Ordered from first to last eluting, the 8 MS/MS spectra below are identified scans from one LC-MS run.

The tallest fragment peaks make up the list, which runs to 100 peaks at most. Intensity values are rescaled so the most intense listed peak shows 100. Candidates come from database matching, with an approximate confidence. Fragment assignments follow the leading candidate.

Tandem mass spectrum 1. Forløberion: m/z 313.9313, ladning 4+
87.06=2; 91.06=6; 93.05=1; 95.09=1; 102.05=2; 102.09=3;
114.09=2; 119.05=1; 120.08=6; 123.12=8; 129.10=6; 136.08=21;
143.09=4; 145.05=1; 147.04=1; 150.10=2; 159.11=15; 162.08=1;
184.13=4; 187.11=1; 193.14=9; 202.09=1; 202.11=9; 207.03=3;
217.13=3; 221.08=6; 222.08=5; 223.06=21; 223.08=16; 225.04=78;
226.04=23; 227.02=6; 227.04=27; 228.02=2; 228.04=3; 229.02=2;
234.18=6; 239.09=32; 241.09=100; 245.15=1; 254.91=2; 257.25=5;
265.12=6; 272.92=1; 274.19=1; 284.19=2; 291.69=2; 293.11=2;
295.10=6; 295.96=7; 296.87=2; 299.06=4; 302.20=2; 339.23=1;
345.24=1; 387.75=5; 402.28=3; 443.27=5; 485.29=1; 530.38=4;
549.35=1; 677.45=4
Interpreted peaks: 102.05 is imm(E), 120.08 is imm(F), 129.10 is y1-H2O, 136.08 is imm(Y), 159.11 is a2, 187.11 is b2, 339.23 is y5^2, 387.75 is y6^2, 402.28 is y3, 443.27 is y7-H2O^2, 530.38 is y4, 677.45 is y5
Top hit: SVYEPFKVRK
Chance of being right: 0.90
Lower-ranked matches: -

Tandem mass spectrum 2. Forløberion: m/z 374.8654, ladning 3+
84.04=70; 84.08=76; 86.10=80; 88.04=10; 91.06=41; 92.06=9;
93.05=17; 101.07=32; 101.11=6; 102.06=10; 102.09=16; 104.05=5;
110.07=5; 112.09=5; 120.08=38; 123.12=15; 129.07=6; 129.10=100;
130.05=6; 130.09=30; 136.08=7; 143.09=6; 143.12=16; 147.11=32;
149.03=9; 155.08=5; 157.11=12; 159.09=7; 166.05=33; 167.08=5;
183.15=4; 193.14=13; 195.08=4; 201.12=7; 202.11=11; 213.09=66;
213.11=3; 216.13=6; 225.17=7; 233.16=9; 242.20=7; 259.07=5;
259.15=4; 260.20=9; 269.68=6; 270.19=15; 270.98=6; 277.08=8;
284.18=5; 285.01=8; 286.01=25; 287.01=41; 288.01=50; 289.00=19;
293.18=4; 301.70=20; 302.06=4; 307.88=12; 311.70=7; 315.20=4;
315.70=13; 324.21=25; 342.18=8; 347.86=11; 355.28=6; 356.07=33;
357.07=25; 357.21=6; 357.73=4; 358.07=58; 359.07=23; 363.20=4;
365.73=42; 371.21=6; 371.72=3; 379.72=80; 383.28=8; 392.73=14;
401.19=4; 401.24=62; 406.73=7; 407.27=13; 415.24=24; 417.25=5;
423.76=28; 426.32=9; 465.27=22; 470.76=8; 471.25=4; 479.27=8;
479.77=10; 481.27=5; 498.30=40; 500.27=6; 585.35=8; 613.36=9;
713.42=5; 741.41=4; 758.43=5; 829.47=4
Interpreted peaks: 84.04 is imm(Q-NH3), 86.10 is imm(L/I), 101.07 is imm(Q), 102.06 is y1-CH4SO, 104.05 is imm(M), 112.09 is imm(R-NH3), 120.08 is imm(F), 157.11 is b2^2, 166.05 is y1, 259.15 is b4^2, 277.08 is y2-NH3, 315.70 is b5^2, 371.21 is b6-NH3^2, 379.72 is b6^2, 406.73 is b7-NH3^2, 415.24 is b7^2, 470.76 is b8-NH3^2, 479.27 is b8^2, 500.27 is b4-NH3, 613.36 is b5-NH3, 741.41 is b6-NH3, 758.43 is b6
Top hit: RRFGIQAQM(ox)
Chance of being right: 0.98
Lower-ranked matches: -

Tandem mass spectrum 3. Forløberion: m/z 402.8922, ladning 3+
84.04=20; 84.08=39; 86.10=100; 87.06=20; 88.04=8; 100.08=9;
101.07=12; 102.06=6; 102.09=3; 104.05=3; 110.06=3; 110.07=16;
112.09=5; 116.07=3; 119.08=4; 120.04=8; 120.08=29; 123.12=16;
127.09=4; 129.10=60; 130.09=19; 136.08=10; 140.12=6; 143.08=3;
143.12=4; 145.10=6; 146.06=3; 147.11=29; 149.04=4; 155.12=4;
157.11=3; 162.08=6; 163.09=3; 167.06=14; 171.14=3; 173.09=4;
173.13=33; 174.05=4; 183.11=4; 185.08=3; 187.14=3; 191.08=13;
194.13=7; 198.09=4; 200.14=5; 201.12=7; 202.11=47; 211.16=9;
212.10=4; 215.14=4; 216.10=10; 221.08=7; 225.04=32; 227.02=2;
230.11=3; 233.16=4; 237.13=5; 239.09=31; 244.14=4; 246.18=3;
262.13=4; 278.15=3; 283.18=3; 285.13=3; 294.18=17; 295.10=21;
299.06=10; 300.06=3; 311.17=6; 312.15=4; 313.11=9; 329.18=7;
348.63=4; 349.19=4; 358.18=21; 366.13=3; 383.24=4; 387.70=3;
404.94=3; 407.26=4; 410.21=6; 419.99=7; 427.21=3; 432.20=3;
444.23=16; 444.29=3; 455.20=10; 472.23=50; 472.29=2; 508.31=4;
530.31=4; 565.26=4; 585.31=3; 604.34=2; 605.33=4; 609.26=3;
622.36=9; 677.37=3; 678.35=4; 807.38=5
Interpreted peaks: 84.08 is imm(K-NH3), 86.10 is imm(L/I), 87.06 is imm(N), 112.09 is imm(R-NH3), 120.08 is imm(F), 129.10 is y1-H2O, 130.09 is y1-NH3, 147.11 is y1, 244.14 is b2, 294.18 is y2, 311.17 is internal-INT-H2O, 329.18 is internal-INT, 358.18 is b3, 407.26 is y3, 444.23 is a4, 455.20 is b4-NH3, 472.23 is b4, 508.31 is y4, 585.31 is b5, 604.34 is y5-H2O, 605.33 is y5-NH3, 622.36 is y5
Top hit: RSNNINTLFK
Chance of being right: 0.99
Lower-ranked matches: -

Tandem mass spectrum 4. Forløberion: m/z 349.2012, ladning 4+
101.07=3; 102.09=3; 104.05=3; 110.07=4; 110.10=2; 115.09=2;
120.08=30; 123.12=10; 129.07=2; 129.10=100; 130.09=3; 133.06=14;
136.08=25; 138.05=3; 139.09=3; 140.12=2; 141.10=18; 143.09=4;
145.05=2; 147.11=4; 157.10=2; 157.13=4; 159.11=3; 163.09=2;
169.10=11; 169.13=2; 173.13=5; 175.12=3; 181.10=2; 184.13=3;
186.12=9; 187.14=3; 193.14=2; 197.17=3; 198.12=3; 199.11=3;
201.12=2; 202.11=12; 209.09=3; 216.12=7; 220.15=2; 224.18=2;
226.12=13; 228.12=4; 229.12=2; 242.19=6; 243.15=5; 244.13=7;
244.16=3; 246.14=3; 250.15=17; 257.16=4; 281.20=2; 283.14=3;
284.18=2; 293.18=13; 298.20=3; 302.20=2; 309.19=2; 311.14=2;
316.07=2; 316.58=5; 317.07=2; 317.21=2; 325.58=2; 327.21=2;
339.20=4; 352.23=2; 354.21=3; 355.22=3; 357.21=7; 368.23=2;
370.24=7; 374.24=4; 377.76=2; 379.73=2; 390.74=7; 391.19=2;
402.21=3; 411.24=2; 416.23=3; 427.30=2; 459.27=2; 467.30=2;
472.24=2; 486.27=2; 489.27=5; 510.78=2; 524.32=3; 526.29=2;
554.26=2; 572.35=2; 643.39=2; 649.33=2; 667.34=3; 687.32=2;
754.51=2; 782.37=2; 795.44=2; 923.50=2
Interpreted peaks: 120.08 is imm(F), 133.06 is y1, 136.08 is imm(Y), 141.10 is a2, 169.10 is b2, 198.12 is a3, 226.12 is b3, 229.12 is y2-NH3, 246.14 is y2, 257.16 is internal-AGK, 298.20 is b6^2, 354.21 is b4, 357.21 is y3-NH3, 370.24 is internal-AGKL, 374.24 is y3, 379.73 is b7^2, 391.19 is y6-H2O^2, 427.30 is internal-GKLK, 467.30 is b5, 472.24 is y4-NH3, 489.27 is y4, 510.78 is b9^2, 554.26 is internal-KYFD, 782.37 is y6-NH3
Top hit: PAGKLKYFDKLN
Chance of being right: 0.99
Lower-ranked matches: -

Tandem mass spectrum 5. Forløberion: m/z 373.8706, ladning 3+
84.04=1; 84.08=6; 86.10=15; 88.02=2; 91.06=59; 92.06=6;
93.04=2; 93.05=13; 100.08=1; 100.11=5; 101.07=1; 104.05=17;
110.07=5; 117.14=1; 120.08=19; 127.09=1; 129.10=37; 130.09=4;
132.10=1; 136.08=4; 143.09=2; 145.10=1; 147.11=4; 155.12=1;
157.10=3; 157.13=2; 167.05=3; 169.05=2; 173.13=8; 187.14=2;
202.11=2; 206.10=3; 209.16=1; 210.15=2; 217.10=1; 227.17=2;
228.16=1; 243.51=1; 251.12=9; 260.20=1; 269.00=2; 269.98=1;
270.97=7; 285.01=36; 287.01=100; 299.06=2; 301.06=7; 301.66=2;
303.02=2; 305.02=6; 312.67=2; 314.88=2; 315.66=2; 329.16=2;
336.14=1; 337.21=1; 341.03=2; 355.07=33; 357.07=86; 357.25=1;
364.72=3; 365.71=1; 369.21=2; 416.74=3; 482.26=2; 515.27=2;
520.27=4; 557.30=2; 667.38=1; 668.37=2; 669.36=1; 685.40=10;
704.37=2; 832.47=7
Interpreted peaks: 84.08 is imm(K-NH3), 86.10 is imm(L/I), 104.05 is imm(M), 120.08 is imm(F), 129.10 is a2, 130.09 is y1-NH3, 147.11 is y1, 157.10 is b2, 260.20 is y2, 329.16 is internal-GDR, 336.14 is internal-MFG, 357.25 is y3, 416.74 is y7^2, 482.26 is y8^2, 667.38 is y6-H2O, 668.37 is y6-NH3, 685.40 is y6, 832.47 is y7
Top hit: GVMFGDRPLK
Chance of being right: 0.99
Lower-ranked matches: -

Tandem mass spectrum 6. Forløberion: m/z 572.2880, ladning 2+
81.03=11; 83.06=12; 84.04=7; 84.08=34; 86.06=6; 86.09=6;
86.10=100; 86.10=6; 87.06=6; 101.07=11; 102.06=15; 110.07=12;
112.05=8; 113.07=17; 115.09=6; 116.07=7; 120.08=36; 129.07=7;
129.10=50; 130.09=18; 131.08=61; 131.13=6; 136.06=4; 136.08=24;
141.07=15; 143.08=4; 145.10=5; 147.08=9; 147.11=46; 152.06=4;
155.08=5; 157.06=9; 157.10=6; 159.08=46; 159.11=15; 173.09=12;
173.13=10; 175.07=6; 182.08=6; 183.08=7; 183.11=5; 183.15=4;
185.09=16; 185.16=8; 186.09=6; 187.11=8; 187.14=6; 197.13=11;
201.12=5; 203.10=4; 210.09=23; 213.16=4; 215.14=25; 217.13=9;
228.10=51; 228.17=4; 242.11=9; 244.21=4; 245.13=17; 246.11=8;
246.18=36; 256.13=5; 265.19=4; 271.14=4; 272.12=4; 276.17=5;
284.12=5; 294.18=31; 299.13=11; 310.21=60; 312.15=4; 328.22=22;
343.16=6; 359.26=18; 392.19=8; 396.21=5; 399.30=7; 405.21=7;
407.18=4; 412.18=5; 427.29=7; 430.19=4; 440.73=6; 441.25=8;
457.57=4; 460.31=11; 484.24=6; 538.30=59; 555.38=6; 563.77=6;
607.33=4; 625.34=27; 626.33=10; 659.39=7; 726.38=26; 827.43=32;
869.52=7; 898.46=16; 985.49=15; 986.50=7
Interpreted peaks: 84.08 is imm(K-NH3), 120.08 is imm(F), 129.10 is y1-H2O, 130.09 is y1-NH3, 131.08 is a2, 141.07 is b2-H2O, 147.11 is y1, 159.08 is b2, 228.10 is b3-H2O, 246.11 is b3, 276.17 is y2-H2O, 294.18 is y2, 299.13 is b4-H2O, 405.21 is y7-H2O^2, 440.73 is y8-H2O^2, 441.25 is y3, 484.24 is y9-H2O^2, 538.30 is y4, 563.77 is prec-NH3^2, 607.33 is y5-H2O, 625.34 is y5, 726.38 is y6, 827.43 is y7, 898.46 is y8, 985.49 is y9
Top hit: ASSATTSPFFK
Chance of being right: 0.99
Lower-ranked matches: -

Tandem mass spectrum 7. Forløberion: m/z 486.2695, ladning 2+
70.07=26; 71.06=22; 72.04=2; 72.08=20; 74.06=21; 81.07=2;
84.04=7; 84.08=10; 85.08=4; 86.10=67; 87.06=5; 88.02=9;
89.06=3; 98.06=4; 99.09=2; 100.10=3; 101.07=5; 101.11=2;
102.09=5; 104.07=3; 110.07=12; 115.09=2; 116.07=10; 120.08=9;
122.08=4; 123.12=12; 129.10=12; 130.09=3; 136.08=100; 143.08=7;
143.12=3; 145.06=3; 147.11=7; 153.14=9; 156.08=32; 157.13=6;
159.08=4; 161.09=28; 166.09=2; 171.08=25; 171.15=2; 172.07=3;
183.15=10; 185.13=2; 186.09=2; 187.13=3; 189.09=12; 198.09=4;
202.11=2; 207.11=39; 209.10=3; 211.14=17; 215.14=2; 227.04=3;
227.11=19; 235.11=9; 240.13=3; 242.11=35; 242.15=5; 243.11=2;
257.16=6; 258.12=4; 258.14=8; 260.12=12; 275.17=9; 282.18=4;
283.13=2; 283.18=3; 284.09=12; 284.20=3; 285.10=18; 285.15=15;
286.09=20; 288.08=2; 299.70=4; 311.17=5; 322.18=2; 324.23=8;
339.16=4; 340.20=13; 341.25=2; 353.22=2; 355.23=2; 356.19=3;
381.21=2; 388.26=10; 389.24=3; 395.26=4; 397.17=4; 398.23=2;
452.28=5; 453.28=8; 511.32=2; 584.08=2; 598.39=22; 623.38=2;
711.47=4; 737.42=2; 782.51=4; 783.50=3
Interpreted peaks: 86.10 is imm(L/I), 87.06 is imm(N), 110.07 is imm(H), 136.08 is imm(Y), 156.08 is y1, 207.11 is a2, 209.10 is y2-H2O, 227.11 is y2, 235.11 is b2, 284.20 is internal-GLI, 285.15 is internal-NGL, 322.18 is y3-H2O, 340.20 is y3, 356.19 is internal-ANGL, 398.23 is internal-NGLI, 453.28 is y4, 623.38 is y6, 737.42 is y7
Top hit: YANGLILAH
Chance of being right: 0.98
Lower-ranked matches: -

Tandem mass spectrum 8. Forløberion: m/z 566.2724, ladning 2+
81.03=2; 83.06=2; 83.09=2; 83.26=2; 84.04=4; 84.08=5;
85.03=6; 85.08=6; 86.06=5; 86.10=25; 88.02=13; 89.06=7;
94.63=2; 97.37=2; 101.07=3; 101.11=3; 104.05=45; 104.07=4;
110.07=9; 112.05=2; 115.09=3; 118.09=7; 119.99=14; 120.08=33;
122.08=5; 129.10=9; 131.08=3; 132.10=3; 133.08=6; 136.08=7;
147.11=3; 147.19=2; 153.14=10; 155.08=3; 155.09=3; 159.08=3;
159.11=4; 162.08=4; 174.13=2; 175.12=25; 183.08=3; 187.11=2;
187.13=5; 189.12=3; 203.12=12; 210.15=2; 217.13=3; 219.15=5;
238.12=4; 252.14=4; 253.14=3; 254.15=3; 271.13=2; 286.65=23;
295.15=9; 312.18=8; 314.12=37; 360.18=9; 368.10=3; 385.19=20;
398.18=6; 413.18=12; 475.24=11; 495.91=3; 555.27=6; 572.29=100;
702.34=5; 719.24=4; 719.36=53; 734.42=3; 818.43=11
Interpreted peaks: 84.04 is a1, 101.07 is imm(Q), 104.05 is imm(M), 110.07 is imm(H), 120.08 is imm(F), 136.08 is imm(Y), 155.08 is a2, 175.12 is y1, 183.08 is b2, 286.65 is y4^2, 295.15 is y2-NH3, 312.18 is y2, 314.12 is b3, 360.18 is y5^2, 385.19 is a4, 398.18 is internal-PYH, 413.18 is b4, 475.24 is y3, 555.27 is y4-NH3, 572.29 is y4, 702.34 is y5-NH3, 719.36 is y5, 818.43 is y6
Top hit: (pyro)-QAMVFPYHR
Chance of being right: 0.99
Lower-ranked matches: -

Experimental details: Source species: Homo sapiens. Sample conditions: material: kidney tumour tissue; clinical group: renal cell carcinoma; extract: HLA class I immunopeptides (W6/32 immunoprecipitation); fraction: 2. Digestion: none; peptides measured without protease treatment. Acquired on Q Exactive HF.